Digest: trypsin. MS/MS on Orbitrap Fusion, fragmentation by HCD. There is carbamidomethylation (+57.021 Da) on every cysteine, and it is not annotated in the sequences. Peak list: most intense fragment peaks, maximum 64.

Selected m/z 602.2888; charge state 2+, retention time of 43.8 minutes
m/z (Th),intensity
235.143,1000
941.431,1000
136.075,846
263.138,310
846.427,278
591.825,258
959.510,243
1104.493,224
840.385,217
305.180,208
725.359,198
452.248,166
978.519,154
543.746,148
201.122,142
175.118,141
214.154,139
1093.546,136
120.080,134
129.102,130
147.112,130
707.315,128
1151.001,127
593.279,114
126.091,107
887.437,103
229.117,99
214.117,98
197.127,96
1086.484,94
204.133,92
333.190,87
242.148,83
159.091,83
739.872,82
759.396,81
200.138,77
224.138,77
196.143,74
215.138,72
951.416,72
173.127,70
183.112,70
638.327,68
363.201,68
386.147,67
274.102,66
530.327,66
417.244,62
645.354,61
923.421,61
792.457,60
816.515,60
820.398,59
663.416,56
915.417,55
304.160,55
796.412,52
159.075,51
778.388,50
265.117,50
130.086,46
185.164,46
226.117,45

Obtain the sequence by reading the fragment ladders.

The precursor at m/z 602.2888, charge 2+, has a neutral mass of 1202.563 Da.

y series, read from the C-terminus, beginning at water plus a proton (19.018):
y1 147.112: +128.094 = K
y2 204.133: +57.021 = G
y3 305.180: +101.047 = T
y4 452.248: +147.068 = F
y5 638.327: +186.079 = W
y6 725.359: +87.032 = S
y7 840.385: +115.026 = D
y8 941.431: +101.046 = T
y9 1104.493: +163.062 = Y
What remains between the final y ion and the whole peptide (MH+)? 99.08 = V

Result: VYTDSWFTGK, 1202.561 Da (calculated).

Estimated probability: 99%
Fragment assignments:
imm F: 120.080
y1-H2O: 129.102
y1-NH3: 130.086
imm Y: 136.075
y1: 147.112
int. TG: 159.075
imm W: 159.091
y2: 204.133
a2: 235.143
b2: 263.138
int. YT: 265.117
y3: 305.180
y4: 452.248
y9-H2O^2: 543.746
precursor-H2O^2: 593.279
y5: 638.327
y6: 725.359
y7: 840.385
y8-H2O: 923.421
y8: 941.431
y9-H2O: 1086.484
y9: 1104.493